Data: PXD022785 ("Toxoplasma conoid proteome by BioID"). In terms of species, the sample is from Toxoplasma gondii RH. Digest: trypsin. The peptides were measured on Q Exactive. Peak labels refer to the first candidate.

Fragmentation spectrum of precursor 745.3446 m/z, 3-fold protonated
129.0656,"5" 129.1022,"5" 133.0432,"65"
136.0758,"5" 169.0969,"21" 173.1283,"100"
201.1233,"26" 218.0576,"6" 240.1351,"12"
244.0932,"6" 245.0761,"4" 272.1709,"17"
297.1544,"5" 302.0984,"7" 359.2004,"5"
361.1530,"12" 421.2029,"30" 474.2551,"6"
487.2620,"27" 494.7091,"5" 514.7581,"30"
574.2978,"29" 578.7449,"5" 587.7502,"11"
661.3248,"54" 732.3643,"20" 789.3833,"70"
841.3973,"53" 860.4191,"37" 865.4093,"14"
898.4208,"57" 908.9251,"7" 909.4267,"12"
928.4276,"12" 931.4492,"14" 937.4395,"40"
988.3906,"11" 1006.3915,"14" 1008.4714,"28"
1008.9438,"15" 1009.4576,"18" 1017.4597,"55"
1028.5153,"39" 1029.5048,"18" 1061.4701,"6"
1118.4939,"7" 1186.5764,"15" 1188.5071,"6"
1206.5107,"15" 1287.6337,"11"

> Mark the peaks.
a2 (173.1283); y9 (789.3833); imm C(cam) (133.0432); y22++ (1017.4597); y7 (661.3248); y21++ (937.4395); y12 (1028.5153); y10 (860.4191); y12++ (514.7581); y6 (574.2978); y5 (487.2620); b2 (201.1233); internal PA (169.0969); y8 (732.3643); y2 (272.1709); y14 (1186.5764); y22-NH3++ (1008.9438); b12 (1206.5107); y11 (931.4492); y19++ (865.4093); internal PAA (240.1351); b3 (361.1530); y20++ 13C (909.4267); y21-H2O++ (928.4276); y15 (1287.6337); y20++ (908.9251); b12-H2O (1188.5071); internal C[+57.0215]G (218.0576); internal PAAG (297.1544); y3 (359.2004); internal AG (129.0656)

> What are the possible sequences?
- SLC[+57.0215]GSGTFHTGTPAAGASSGASPR: 0.99

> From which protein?
Adaptin n terminal region domain-containing protein (BN1205_052500, V5B2N2), residues 1188 to 1211.

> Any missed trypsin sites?
No missed sites.

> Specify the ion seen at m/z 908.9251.
m/z 908.9251 is y20++: the last 20 residues (SGTFHTGTPAAGASSGASPR), charge 2+.

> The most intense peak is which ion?
m/z 173.1283 is due to a2, that is, the first 2 residues (SL), charge 1+, minus CO.